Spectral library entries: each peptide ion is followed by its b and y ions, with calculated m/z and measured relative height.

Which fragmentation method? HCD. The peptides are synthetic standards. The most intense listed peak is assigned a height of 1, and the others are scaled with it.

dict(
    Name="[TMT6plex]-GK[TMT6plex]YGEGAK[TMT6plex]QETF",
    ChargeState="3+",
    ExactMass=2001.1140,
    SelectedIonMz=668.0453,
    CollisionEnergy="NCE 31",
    mz=[166.086,267.134,322.728,404.260,432.771,497.292,505.279,525.803,561.321,739.950,803.980,868.501,881.493,952.530,993.577,1009.552,1138.594,1195.616,1358.679],
    I=[0.14,0.11,0.17,0.20,0.11,1.00,0.06,0.20,0.17,0.34,0.11,0.20,0.23,0.11,0.17,0.66,0.14,0.23,0.11],
    label=["y1","y2","b2++","b3++","b4++","b5++","y7++","b6++","b7++","b8++","b9++","b10++","y5","y6","b5","y7","y8","y9","y10"]
)

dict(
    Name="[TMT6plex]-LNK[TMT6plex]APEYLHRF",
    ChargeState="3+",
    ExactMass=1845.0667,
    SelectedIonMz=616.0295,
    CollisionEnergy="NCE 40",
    mz=[166.086,322.187,343.254,407.781,443.300,457.297,459.246,491.826,556.347,572.330,637.879,694.421,735.394,752.417,762.951,864.436,885.592,961.489,1032.526],
    I=[0.12,0.20,0.36,0.39,0.38,0.22,0.12,0.05,1.00,0.10,0.62,0.43,0.32,0.15,0.17,0.07,0.06,0.40,0.12],
    label=["y1","y2","b1","b3++","b4++","b2","y3","b5++","b6++","y4","b7++","b8++","y5","y10++","b9++","y6","b4","y7","y8"]
)

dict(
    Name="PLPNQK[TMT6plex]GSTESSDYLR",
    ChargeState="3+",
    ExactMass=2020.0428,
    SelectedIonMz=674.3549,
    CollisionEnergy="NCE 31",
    mz=[175.119,211.144,451.266,566.293,641.354,736.383,740.357,785.899,800.412,857.434,869.400,905.960,962.502,970.448,1057.480,1114.501],
    I=[0.06,0.12,0.08,0.01,0.03,0.13,0.08,0.01,0.12,0.14,0.07,1.00,0.04,0.08,0.03,0.10],
    label=["y1","b2","y3","y4","b10++","y11++","y6","b13++","y12++","y13++","y7","y14++","y15++","y8","y9","y10"]
)

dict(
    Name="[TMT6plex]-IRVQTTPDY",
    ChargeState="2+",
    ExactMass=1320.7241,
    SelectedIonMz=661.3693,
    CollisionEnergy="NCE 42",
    mz=[182.081,297.108,343.254,363.745,394.161,414.269,464.793,495.209,499.355,570.832,598.424,726.482,827.530,928.578,1140.657],
    I=[0.36,0.67,0.79,0.44,0.90,0.28,0.21,0.15,0.59,0.54,1.00,0.33,0.26,0.36,0.13],
    label=["y1","y2","b1","b4++","y3","b5++","b6++","y4","b2","b8++","b3","b4","b5","b6","b8"]
)

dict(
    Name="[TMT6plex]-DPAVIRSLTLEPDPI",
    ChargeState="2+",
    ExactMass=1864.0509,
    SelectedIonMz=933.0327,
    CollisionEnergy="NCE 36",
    mz=[229.155,344.182,345.197,441.234,442.250,484.790,513.287,591.856,612.355,648.398,712.919,725.440,761.446,818.959,867.485,1081.657,1424.831,1520.868,1521.884,1636.911],
    I=[0.40,0.05,0.47,0.04,0.01,0.02,0.03,0.02,0.05,0.05,0.33,0.03,0.05,1.00,0.02,0.04,0.05,0.06,0.03,0.02],
    label=["y2","y3","b1","y4","b2","b7++","b3","b9++","b4","b10++","b11++","b5","b12++","b13++","b14++","b8","b11","y14","b12","b13"]
)

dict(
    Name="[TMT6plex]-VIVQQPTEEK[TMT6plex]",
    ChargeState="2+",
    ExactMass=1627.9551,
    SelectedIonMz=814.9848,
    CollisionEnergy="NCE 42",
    mz=[329.239,376.276,442.323,505.318,541.391,634.361,669.450,735.409,797.508,832.461,960.520,1088.578,1187.647],
    I=[1.00,0.25,0.56,0.12,0.23,0.06,0.15,0.04,0.06,0.24,0.02,0.02,0.02],
    label=["b1","y1","b2","y2","b3","y3","b4","y4","b5","y5","y6","y7","y8"]
)

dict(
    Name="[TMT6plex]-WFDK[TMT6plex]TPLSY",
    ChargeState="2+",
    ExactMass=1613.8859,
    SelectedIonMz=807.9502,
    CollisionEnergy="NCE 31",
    mz=[182.081,269.113,416.250,479.250,518.305,563.318,568.829,580.298,617.355,673.897,678.345,717.413,937.556,1035.603,1052.583,1136.651,1199.651],
    I=[0.02,0.05,0.31,0.15,0.17,0.13,0.61,0.03,0.07,1.00,0.86,0.64,0.58,0.10,0.13,0.19,0.27],
    label=["y1","y2","b1","y4","b4++","b2","b5++","y5","b6++","b7++","b3","b8++","y6","b4","y7","b5","y8"]
)

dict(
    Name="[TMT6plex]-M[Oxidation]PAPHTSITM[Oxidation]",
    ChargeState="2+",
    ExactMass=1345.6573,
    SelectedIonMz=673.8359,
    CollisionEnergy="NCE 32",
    mz=[166.053,267.101,377.206,380.185,390.207,440.731,467.217,484.247,540.789,545.295,568.265,591.313,642.348,779.407,802.376,880.455,967.487,970.466,1080.571],
    I=[0.36,0.76,0.22,0.07,0.59,0.74,0.09,0.88,0.28,0.59,0.07,0.45,1.00,0.31,0.21,0.17,0.12,0.14,0.12],
    label=["y1","y2","b1","y3","b5++","b6++","y4","b7++","b8++","b3","y5","b9++","b4","b5","y7","b6","b7","y9","b8"]
)

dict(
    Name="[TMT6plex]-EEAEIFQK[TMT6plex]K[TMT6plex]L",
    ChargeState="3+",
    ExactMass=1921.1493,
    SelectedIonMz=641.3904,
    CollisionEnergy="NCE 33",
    mz=[359.213,423.812,487.842,488.255,489.360,559.292,561.376,617.918,682.439,688.335,717.406,717.958,782.479,801.419,846.618,948.488,974.676],
    I=[0.55,0.28,0.38,0.62,0.47,0.26,0.70,0.92,0.30,1.00,0.43,0.91,0.81,0.43,0.17,0.09,0.17],
    label=["b1","y3++","y4++","b2","y2","b3","y5++","y6++","y7++","b4","b8++","y8++","y9++","b5","y3","b6","y4"]
)

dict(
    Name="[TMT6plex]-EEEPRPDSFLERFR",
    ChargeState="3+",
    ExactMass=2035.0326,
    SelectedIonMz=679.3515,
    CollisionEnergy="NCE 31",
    mz=[175.119,322.187,359.213,435.730,477.761,478.288,488.255,541.769,583.801,585.285,607.331,617.298,658.820,710.378,715.362,774.900,779.883,857.934,867.484,870.452,931.468,954.516,1082.532,1166.595],
    I=[0.12,0.04,0.05,0.15,0.07,0.06,0.12,0.53,0.03,0.02,0.01,0.90,0.01,1.00,0.03,0.06,0.08,0.04,0.02,0.01,0.10,0.19,0.02,0.06],
    label=["y1","y2","b1","b5++","y7++","y3","b2","b7++","y9++","b8++","y4","b3","b9++","y11++","b10++","y12++","b11++","b12++","y6","b5","b13++","y7","b7","y9"]
)